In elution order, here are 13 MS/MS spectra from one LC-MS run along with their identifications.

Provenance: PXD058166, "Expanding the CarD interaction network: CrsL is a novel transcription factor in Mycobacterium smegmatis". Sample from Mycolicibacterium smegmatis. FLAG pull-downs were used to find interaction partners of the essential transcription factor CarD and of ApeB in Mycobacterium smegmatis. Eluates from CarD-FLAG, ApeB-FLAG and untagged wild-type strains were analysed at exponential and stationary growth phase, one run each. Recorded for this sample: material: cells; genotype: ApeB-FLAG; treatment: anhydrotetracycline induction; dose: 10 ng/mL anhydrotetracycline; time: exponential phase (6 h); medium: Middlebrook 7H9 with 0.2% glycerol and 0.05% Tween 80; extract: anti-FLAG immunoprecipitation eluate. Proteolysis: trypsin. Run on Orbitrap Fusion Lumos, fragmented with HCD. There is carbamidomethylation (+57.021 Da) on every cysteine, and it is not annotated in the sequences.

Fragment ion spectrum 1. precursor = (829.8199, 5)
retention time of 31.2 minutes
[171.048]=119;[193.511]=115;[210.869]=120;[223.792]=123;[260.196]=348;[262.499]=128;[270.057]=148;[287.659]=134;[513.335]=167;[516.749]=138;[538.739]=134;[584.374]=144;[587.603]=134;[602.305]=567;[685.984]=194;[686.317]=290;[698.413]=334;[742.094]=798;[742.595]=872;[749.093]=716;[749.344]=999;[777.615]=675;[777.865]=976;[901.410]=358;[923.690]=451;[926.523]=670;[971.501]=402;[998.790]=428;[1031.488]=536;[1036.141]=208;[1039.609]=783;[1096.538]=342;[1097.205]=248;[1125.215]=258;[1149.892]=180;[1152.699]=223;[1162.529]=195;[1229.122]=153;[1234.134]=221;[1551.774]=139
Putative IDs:
  RVAGSMVASGDMAHATHPNYPERHEPGHLIEVNAGPVLK	90%
Protein match: Probable M18 family aminopeptidase 2 (apeB, I7FLC6)
Residues: 292-330
Taxon: Mycolicibacterium smegmatis
Order not fixed by the main ion series: R1-M6, V7-A8, S9-D11, H14-E25, P26-H28, E31-V32, G35-V37, L38-K39
Identified fragments: 260.196 is y(2), 513.335 is y(5), 584.374 is y(6), 602.305 is b(6), 698.413 is y(7), 901.410 is b(25) 3+, 926.523 is y(9), 971.501 is y(26) 3+, 1031.488 is b(11), 1036.141 is b(29) 3+, 1039.609 is y(10), 1125.215 is y(31) 3+, 1152.699 is y(11), 1162.529 is b(12)

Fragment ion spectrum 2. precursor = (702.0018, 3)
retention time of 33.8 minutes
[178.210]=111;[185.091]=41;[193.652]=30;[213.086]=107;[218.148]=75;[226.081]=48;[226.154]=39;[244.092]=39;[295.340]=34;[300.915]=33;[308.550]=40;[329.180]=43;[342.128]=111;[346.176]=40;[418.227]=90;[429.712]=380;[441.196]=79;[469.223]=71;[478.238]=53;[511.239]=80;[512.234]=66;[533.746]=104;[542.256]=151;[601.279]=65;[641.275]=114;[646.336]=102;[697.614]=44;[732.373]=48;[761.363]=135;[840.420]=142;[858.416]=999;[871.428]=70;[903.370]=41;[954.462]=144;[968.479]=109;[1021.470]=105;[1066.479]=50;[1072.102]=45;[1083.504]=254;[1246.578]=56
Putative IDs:
  DPGPKPTFNEYPDEVAEAK	99%
Order not fixed by the main ion series: D1-P2, G3-F8, E14-V15, A16-E17, A18-K19
Identified fragments: 185.091 is a(2), 213.086 is b(2), 218.148 is y(2), 226.081 is internal NE-H2O, 226.154 is internal PK, 244.092 is internal NE, 329.180 is y(3)-H2O, 342.128 is internal PDE, 346.176 is internal PTF, 418.227 is y(4), 429.712 is y(8) 2+, 441.196 is internal PDEV, 469.223 is b(9)-NH3 2+, 511.239 is y(9) 2+, 512.234 is internal PDEVA, 533.746 is b(10)-NH3 2+, 542.256 is b(10) 2+, 641.275 is internal PDEVAE, 646.336 is y(6), 761.363 is y(7), 840.420 is b(8), 858.416 is y(8), 954.462 is b(9), 1021.470 is y(9), 1066.479 is b(10)-NH3, 1083.504 is b(10)

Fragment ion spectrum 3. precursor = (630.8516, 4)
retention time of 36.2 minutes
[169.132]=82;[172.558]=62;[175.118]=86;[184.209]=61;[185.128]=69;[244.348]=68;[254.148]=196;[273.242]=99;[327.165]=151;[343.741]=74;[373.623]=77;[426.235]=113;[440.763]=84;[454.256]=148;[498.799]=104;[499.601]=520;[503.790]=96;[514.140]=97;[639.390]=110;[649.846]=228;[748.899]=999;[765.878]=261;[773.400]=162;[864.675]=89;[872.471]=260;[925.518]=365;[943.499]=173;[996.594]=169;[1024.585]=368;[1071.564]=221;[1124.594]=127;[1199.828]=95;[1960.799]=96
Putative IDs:
  LRALGQQTGVPTGAVQAVTFHAAAR	90%
Order not fixed by the main ion series: L1-Q6, Q7-G9, P11-T12, G13-V15, T19-A24
Identified fragments: 175.118 is y(1), 185.128 is internal AL, 254.148 is internal GVP, 327.165 is internal PTGA, 426.235 is b(8)-NH3 2+, 454.256 is b(9)-H2O 2+, 499.601 is y(15) 3+, 503.790 is b(10)-H2O 2+, 639.390 is b(6), 649.846 is y(13) 2+, 748.899 is y(15) 2+, 773.400 is y(7), 872.471 is y(8), 925.518 is b(9), 943.499 is y(9), 996.594 is a(10), 1024.585 is b(10), 1071.564 is y(10)

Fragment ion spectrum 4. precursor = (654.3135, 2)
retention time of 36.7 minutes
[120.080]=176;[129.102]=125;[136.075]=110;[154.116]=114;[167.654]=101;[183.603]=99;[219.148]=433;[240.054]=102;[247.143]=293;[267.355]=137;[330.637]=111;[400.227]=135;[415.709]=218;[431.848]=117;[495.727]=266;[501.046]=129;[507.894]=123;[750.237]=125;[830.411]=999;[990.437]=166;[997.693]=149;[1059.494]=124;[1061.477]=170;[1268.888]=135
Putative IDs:
  FVACPFGEPGAR	90%
Protein match: Linear gramicidin synthetase subunit D (mps2, Q3L891)
Residues: 1888-1899
Taxon: Mycolicibacterium smegmatis
Order not fixed by the main ion series: F1-V2, P5-E8, P9-R12
Identified fragments: 120.080 is F immonium, 219.148 is a(2), 247.143 is b(2), 400.227 is y(4), 415.709 is y(8) 2+, 495.727 is y(9) 2+, 830.411 is y(8), 990.437 is y(9), 1061.477 is y(10)

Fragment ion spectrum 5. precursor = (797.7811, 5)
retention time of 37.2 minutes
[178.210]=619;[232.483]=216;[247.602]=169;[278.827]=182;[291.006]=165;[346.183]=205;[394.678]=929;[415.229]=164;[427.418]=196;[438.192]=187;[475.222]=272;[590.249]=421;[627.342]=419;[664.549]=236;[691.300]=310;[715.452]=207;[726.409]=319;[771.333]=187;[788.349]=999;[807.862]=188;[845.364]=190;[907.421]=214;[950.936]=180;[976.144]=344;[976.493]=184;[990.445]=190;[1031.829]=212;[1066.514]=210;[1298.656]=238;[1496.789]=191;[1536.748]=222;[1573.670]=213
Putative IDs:
  KVENGVVTDQIDYLTADEEDRHVVAQANSPTDENGR	90%
Protein match: DNA-directed RNA polymerase subunit beta (rpoB, P60281)
Residues: 509-544
Taxon: Mycolicibacterium smegmatis
Order not fixed by the main ion series: K1-V6, T8-D12, Y13-N28, N34-R36
Identified fragments: 346.183 is y(3), 394.678 is y(7) 2+, 438.192 is y(8) 2+, 475.222 is y(4), 590.249 is y(5), 627.342 is b(6), 691.300 is y(6), 726.409 is b(7), 771.333 is y(7)-NH3, 788.349 is y(7), 1066.514 is b(29) 3+, 1298.656 is b(12)

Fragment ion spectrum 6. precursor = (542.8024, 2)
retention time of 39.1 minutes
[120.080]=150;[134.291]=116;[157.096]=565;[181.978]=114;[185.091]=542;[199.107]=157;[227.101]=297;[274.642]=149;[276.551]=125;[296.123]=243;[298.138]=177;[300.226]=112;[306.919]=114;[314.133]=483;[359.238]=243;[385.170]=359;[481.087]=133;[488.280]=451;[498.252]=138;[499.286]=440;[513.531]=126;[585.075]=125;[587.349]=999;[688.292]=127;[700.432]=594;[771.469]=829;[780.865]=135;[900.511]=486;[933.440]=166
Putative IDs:
  SPEALVELAR	99%
Protein match: Polyketide synthase (pks, Q3L885)
Residues: 2020-2029
Taxon: Mycolicibacterium smegmatis
Order not fixed by the main ion series: L8-R10
Identified fragments: 157.096 is a(2), 185.091 is b(2), 199.107 is internal PE-CO, 227.101 is internal PE, 296.123 is b(3)-H2O, 298.138 is internal PEA, 314.133 is b(3), 359.238 is y(3), 385.170 is b(4), 488.280 is y(4), 498.252 is b(5), 499.286 is y(9) 2+, 587.349 is y(5), 700.432 is y(6), 771.469 is y(7), 900.511 is y(8)

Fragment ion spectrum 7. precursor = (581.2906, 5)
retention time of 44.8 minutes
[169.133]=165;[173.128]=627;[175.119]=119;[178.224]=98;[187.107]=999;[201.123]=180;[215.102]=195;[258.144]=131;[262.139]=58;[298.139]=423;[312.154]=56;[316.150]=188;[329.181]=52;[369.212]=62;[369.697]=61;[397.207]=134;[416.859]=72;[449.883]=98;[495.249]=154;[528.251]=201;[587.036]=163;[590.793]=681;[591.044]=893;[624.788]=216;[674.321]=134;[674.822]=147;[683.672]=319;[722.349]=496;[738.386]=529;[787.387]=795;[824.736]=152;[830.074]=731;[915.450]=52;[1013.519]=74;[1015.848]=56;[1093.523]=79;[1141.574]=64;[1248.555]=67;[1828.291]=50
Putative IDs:
  DVTVGAPVDMRPFAVVSGDHNPIHTDR	90%
Protein match: Fatty acid synthase (MSMEI_4637, I7GCU8)
Residues: 1227-1253
Taxon: Mycolicibacterium smegmatis
Order not fixed by the main ion series: D1-V2, G5-A6, P7-D9, M10-V15, S17-D19, H20-N21, P22-I23, H24-D26
Identified fragments: 173.128 is internal VT-CO, 175.119 is y(1), 187.107 is a(2), 201.123 is internal VT, 215.102 is b(2), 258.144 is internal TVG, 298.139 is b(3)-H2O, 312.154 is internal PVD, 316.150 is b(3), 329.181 is internal TVGA, 369.697 is y(6) 2+, 397.207 is b(4)-H2O, 416.859 is y(11) 3+, 449.883 is y(12) 3+, 495.249 is y(8) 2+, 528.251 is y(4), 624.788 is y(11) 2+, 674.321 is y(12) 2+, 674.822 is y(12) 2+ 13C, 683.672 is y(18) 3+, 722.349 is b(21) 3+, 738.386 is y(6), 787.387 is y(21) 3+, 830.074 is y(23) 3+

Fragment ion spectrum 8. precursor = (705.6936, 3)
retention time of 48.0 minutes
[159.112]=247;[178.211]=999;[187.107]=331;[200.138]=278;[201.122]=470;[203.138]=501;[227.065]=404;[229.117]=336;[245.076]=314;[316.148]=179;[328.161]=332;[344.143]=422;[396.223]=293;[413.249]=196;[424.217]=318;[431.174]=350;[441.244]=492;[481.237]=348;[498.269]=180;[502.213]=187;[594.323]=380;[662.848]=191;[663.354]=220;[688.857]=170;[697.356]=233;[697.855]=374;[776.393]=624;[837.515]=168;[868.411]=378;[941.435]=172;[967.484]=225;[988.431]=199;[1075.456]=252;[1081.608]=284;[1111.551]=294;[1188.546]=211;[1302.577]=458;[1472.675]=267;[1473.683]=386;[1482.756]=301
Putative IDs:
  AAANLGINLSRNESASVEDLA	90%
Protein match: DNA-directed RNA polymerase subunit beta (rpoB, P60281)
Residues: 1149-1169
Taxon: Mycolicibacterium smegmatis
Order not fixed by the main ion series: A1-N4, I7-R11, N12-E13, S14-A15, S16-D19, L20-A21
Identified fragments: 203.138 is y(2), 316.148 is internal SVE, 328.161 is b(4), 344.143 is internal VED, 413.249 is a(5), 424.217 is b(5)-NH3, 431.174 is internal SVED, 441.244 is b(5), 481.237 is b(6)-NH3, 498.269 is b(6), 594.323 is b(7)-NH3, 662.848 is b(13) 2+, 663.354 is b(13) 2+ 13C, 697.356 is b(14)-H2O 2+, 697.855 is b(14)-NH3 2+, 776.393 is b(16)-H2O 2+, 1081.608 is b(11), 1482.756 is b(15)

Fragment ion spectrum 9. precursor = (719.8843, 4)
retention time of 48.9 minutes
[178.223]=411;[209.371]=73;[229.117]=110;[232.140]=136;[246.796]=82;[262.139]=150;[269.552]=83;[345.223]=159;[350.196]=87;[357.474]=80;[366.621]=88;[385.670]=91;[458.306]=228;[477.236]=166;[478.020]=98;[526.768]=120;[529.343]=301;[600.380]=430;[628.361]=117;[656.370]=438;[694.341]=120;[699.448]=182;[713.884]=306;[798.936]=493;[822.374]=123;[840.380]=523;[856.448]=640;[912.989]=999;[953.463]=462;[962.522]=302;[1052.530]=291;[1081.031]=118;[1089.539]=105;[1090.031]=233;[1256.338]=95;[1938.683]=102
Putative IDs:
  TVHETSAGGLVIDGIDGPKDSQVAALIGR	90%
Order not fixed by the main ion series: T1-G9, G14-I15, G17-Q22, G28-R29
Identified fragments: 229.117 is internal ID, 232.140 is y(2), 345.223 is y(3), 458.306 is y(4), 477.236 is b(10) 2+, 526.768 is b(11) 2+, 529.343 is y(5), 600.380 is y(6), 656.370 is y(13) 2+, 699.448 is y(7), 713.884 is y(14) 2+, 798.936 is y(16) 2+, 822.374 is b(9)-H2O, 840.380 is b(9), 856.448 is y(17) 2+, 912.989 is y(18) 2+, 953.463 is b(10), 962.522 is y(19) 2+, 1052.530 is b(11), 1089.539 is b(22) 2+, 1090.031 is b(22) 2+ 13C

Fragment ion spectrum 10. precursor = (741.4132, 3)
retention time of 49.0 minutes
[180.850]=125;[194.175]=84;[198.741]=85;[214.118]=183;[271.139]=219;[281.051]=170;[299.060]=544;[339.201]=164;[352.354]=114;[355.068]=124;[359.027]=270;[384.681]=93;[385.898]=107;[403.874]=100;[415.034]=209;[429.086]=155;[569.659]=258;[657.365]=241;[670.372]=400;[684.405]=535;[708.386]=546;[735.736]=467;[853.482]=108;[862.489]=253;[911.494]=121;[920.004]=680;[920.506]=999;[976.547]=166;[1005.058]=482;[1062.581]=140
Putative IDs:
  VNGLDQLDKLVRVDQSPIGR	90%
Protein match: UvrABC system protein A (uvrA, A0QYW4)
Residues: 686-705
Taxon: Mycolicibacterium smegmatis
Order not fixed by the main ion series: Q6-D8, K9-D14, Q15-R20
Identified fragments: 214.118 is b(2), 271.139 is b(3), 657.365 is y(6), 670.372 is y(18) 3+, 684.405 is y(12) 2+, 708.386 is y(19) 3+, 735.736 is precursor-NH3 3+, 853.482 is y(15)-H2O 2+, 862.489 is y(15) 2+, 911.494 is y(16)-NH3 2+, 920.004 is y(16) 2+, 920.506 is y(16) 2+ 13C, 976.547 is y(17) 2+, 1005.058 is y(18) 2+

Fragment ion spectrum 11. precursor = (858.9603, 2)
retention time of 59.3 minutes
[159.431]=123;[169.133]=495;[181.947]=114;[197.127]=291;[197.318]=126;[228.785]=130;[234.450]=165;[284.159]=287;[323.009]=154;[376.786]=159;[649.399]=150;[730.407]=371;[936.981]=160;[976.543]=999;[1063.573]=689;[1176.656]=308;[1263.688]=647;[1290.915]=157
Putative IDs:
  AGEPVSLSPTEFTLLR	90%
Protein match: DNA-binding response regulator PhoP (phoP, A0R4L1)
Residues: 160-175
Taxon: Mycolicibacterium smegmatis
Order not fixed by the main ion series: A1-E3, P4-V5, P9-E11, F12-R16
Identified fragments: 169.133 is internal PV-CO, 197.127 is internal PV, 284.159 is internal PVS, 649.399 is y(5), 730.407 is y(13) 2+, 976.543 is y(8), 1063.573 is y(9), 1176.656 is y(10), 1263.688 is y(11)

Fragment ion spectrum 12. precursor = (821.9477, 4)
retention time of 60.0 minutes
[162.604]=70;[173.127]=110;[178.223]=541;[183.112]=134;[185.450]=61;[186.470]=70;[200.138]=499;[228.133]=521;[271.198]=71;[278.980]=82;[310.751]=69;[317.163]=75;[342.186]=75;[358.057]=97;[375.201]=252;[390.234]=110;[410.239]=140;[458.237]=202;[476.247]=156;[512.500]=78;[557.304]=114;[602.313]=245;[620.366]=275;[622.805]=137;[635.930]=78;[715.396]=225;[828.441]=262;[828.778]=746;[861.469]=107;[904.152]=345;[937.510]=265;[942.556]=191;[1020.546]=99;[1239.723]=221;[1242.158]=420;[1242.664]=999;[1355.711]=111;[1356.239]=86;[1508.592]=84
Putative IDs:
  NLFTVGAVPEVARPWSSYAPTVVKLPDGSVK	90%
Protein match: Fatty acid synthase (MSMEI_4637, I7GCU8)
Residues: 386-416
Taxon: Mycolicibacterium smegmatis
Order not fixed by the main ion series: N1-L2, G6-A7, P9-A19, P20-V22, V23-K24, P26-D27, G28-K31
Identified fragments: 200.138 is a(2), 228.133 is b(2), 375.201 is b(3), 390.234 is y(4), 458.237 is b(4)-H2O, 476.247 is b(4), 557.304 is b(5)-H2O, 602.313 is y(6), 620.366 is y(12) 2+, 715.396 is y(7), 828.441 is y(23) 3+, 828.778 is y(23) 3+ 13C, 861.469 is y(24) 3+, 904.152 is y(26) 3+, 942.556 is y(9), 1239.723 is y(12), 1242.158 is y(23) 2+, 1242.664 is y(23) 2+ 13C, 1355.711 is y(26) 2+

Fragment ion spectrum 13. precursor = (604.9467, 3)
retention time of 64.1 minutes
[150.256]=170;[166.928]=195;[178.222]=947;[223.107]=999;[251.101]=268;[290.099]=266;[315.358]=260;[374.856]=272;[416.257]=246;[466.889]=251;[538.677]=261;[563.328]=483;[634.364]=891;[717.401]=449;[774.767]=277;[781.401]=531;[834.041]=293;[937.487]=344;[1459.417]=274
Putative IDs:
  SYYADFEGVM[Oxidation]AFLQR	90%
Protein match: UvrABC system protein A (uvrA, A0QYW4)
Residues: 375-389
Taxon: Mycolicibacterium smegmatis
Order not fixed by the main ion series: S1-Y2, Y3-E7, G8-V9, L13-R15
Identified fragments: 223.107 is a(2), 251.101 is b(2), 416.257 is y(3), 563.328 is y(4), 634.364 is y(5), 717.401 is y(6)-CH4SO, 781.401 is y(6), 937.487 is y(8)